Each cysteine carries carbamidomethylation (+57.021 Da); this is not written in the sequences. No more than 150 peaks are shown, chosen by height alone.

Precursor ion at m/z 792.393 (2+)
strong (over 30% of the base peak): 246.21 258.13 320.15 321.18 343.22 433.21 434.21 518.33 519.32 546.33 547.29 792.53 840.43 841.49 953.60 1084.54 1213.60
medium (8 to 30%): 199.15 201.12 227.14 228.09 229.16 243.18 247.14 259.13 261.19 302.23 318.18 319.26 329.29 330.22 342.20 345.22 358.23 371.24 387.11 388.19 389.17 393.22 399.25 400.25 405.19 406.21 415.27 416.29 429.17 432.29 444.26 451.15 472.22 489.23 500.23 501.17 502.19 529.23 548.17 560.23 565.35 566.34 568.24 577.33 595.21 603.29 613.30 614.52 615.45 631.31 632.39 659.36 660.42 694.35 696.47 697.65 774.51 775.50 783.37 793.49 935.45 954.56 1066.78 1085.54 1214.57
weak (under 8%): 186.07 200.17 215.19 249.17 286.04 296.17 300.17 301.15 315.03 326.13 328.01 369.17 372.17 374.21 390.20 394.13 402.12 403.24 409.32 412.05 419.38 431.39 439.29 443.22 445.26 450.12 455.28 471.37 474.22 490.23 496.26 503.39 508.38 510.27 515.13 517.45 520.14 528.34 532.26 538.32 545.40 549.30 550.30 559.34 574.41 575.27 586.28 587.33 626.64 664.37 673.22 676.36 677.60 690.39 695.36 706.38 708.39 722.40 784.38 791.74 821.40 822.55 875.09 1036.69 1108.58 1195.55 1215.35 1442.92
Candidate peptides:
1) AADIEMIGSMGYVVK (confidence 0.99)
Modifications: none; Monoisotopic mass: 1582.7735 Da; Explained intensity: 31%; Precursor neutral mass: 1582.771 Da; Residues the ladder does not order: A1-D3, G8-S9, V14-K15
Assignments: 229.16 y2-NH3+ | 246.21 y2+ | 258.13 b3+ | 343.22 a4+ | 345.22 y3+ | 371.24 b4+ | 472.22 a5+ | 500.23 b5+ | 508.38 y4+ | 547.29 y5-H2O+ | 548.17 y5-H2O+ M+1 | 565.35 y5+ | 603.29 a6+ | 613.30 b6-H2O+ | 631.31 b6+ | 696.47 y6+ | 840.43 y8+ | 841.49 y8+ M+1 | 953.60 y9+ | 954.56 y9+ M+1 | 1084.54 y10+ | 1085.54 y10+ M+1 | 1195.55 y11-H2O+ | 1213.60 y11+ | 1214.57 y11+ M+1

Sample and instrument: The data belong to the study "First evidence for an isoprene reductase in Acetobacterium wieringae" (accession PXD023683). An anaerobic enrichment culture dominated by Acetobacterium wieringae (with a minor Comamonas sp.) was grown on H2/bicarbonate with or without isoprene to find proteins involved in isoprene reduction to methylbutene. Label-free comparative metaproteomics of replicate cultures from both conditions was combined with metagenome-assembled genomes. Conditions of this sample: organism: enrichment culture (Acetobacterium wieringae and Comamonas sp.); material: cells; medium: H2/bicarbonate minimal medium; treatment: isoprene; time: 10 days. Digestion of the proteins employed trypsin. Acquired on Orbitrap Fusion Lumos with HCD. Expect fragment mass errors of up to 0.5 m/z.